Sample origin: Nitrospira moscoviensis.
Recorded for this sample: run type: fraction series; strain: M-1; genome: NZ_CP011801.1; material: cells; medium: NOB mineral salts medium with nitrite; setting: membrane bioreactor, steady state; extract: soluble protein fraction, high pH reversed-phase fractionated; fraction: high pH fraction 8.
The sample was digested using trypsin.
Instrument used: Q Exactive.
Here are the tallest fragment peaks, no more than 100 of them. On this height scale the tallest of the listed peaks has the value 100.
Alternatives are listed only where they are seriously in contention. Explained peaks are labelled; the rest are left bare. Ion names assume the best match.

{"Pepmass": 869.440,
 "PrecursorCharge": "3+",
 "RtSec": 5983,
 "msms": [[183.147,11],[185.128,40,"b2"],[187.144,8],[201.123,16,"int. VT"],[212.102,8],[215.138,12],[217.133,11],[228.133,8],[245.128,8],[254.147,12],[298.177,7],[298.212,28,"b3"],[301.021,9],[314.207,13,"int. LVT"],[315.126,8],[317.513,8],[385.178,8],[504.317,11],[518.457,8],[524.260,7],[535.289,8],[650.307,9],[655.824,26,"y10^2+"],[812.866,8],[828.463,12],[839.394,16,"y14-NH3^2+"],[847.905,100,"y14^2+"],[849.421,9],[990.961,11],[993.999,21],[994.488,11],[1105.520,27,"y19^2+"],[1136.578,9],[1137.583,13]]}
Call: ALLVTEGLDPATDAEVFQEFERR
Estimated confidence: uncertain
Runners-up: n/a